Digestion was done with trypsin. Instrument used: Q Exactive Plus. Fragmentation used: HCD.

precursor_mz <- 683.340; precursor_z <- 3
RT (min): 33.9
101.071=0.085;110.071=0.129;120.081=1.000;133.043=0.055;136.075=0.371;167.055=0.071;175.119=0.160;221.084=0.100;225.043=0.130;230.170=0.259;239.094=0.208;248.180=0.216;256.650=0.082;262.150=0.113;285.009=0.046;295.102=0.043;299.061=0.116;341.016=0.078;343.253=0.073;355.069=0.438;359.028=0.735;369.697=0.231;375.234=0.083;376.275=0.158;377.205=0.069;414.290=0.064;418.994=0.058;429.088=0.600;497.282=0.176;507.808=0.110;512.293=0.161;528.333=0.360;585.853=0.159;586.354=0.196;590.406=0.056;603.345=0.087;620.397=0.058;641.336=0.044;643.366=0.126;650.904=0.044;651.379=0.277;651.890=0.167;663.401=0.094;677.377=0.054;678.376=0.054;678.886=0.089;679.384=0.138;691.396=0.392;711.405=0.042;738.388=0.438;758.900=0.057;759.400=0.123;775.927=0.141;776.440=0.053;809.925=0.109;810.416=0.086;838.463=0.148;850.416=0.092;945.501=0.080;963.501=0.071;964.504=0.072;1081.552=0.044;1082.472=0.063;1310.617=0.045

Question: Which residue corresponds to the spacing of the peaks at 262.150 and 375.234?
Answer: A difference of 113.084 is observed; it matches leucine or isoleucine (L/I), residue mass 113.084.

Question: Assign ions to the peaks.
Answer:
  175.12 y1
  262.15 y2
  375.23 y3
  512.29 y4
  256.65 y4^2
  641.34 y5
  738.39 y6
  369.70 y6^2
  343.25 b1
  414.29 b2
  528.33 b3
  691.40 b4
  838.46 b5
  1081.55 b7
  1310.62 b9
  663.40 a4
  101.07 Q immonium
  110.07 H immonium
  120.08 F immonium
  136.08 Y immonium
  230.17 whole tag

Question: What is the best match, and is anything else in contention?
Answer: [TMT6plex]-LANYFQDNDPEHLSR (secure)